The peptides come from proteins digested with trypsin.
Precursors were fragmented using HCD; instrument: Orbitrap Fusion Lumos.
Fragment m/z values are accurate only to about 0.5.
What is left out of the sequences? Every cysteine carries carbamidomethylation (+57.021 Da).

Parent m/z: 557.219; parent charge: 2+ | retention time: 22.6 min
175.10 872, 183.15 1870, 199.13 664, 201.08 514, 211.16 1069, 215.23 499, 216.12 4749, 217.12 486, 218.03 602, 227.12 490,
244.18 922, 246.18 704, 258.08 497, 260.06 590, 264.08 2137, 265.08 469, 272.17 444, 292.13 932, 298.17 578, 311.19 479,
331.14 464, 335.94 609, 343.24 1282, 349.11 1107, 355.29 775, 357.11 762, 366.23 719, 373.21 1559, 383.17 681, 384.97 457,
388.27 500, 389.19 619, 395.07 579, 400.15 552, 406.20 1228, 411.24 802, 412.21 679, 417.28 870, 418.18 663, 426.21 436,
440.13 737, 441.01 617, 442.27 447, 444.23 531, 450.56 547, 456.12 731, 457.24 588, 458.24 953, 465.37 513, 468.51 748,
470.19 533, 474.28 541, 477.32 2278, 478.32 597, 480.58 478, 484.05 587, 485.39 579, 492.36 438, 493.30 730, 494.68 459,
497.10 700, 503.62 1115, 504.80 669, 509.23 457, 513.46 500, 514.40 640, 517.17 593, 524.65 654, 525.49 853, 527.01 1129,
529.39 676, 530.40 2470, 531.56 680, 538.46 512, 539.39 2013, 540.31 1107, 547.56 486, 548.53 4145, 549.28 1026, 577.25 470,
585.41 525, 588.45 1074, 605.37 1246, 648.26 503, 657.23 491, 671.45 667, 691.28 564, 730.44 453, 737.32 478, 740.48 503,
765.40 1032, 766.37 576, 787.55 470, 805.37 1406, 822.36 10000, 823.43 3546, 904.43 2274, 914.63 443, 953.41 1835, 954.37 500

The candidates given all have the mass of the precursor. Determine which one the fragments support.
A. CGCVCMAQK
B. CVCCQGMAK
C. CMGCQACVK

C fits best. b and y ions with a match: 3 for A, 7 for B and 12 for C.

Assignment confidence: very high, 99%
Peak annotations: 246.18 (y2), 406.20 (y3), 605.37 (y5), 765.40 (y6), 822.36 (y7), 953.41 (y8), 292.13 (b2), 349.11 (b3), 509.23 (b4), 389.19 (y3-NH3), 805.37 (y7-NH3), 331.14 (b3-H2O), 691.28 (b6-NH3), 264.08 (a2), 477.32 (y4 or y8(2+)), 548.53 (precursor-H2O(2+)), 766.37 (y6 M+1), 823.43 (y7 M+1), 954.37 (y8 M+1)